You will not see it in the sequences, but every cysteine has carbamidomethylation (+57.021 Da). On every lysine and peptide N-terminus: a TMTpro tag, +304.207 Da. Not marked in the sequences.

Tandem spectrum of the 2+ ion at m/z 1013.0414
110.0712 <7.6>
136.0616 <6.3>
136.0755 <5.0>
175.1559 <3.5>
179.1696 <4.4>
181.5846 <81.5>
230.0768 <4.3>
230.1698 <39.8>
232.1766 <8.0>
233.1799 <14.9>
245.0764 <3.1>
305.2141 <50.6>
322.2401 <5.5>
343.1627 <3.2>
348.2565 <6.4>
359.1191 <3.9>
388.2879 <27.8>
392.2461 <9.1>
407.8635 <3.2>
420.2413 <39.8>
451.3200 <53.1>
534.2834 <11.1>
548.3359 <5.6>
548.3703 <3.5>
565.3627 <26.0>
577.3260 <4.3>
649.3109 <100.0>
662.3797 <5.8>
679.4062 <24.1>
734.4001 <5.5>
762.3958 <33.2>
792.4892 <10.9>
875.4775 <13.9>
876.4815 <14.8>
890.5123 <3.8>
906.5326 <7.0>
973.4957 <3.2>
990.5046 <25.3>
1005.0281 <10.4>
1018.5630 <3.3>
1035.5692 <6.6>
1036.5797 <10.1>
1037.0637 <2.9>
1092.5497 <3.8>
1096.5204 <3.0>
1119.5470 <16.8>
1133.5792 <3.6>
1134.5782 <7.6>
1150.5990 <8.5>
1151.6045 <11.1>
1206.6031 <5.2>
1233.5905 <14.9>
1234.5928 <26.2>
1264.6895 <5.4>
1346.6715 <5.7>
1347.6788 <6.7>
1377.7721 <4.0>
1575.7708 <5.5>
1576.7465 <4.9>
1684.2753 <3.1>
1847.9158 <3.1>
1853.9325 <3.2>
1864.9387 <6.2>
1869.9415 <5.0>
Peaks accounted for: 451.3200 y1; 565.3627 y2; 679.4062 y3; 792.4892 y4; 906.5326 y5; 1035.5692 y6; 1150.5990 y7; 420.2413 b1; 534.2834 b2; 649.3109 b3; 762.3958 b4; 875.4775 b5; 990.5046 b6; 1119.5470 b7; 1233.5905 b8; 1346.6715 b9; 548.3359 y2-17; 662.3797 y3-17; 1133.5792 y7-17; 392.2461 a1; 734.4001 a4; 230.0768 internal ND; 245.0764 internal DE; 343.1627 internal NDI; 359.1191 internal DEN; 305.2141 whole tag; 876.4815 b5 iso1; 1151.6045 y7 iso1; 1347.6788 b9 iso1
Possible peptides:
* DNDIIDENINNK	0.99
Modified residues: only the fixed ones; Formula: C73[13C]14H143N19[15N]4O31; Precursor mass error: +0.5 ppm; Bonds covered: 11 of 11; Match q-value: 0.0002; Protein match: Uncharacterized protein (PF3D7_0505700, Q8I445); Residues: 81-92; Organism: Plasmodium falciparum; Precursor neutral mass: 2024.068 Da; Order taken from the database: none

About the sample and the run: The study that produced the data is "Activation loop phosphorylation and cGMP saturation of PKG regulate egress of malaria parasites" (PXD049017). Sample from Plasmodium falciparum 3D7. Conditions of this sample: strain: 3D7; material: schizonts; treatment: compound 2 for 2 h then washout for 15 min; extract: phosphopeptides (SMOAC TiO2 and Fe-NTA), high pH reversed-phase fraction; tmt mix: PKG-GFP control, pkg T695A and pkg T695E lines (rapamycin treated), 3 biological x 2 technical replicates; fraction: 4. Cleavage enzyme: trypsin. Fragmentation: HCD; instrument: Orbitrap Eclipse.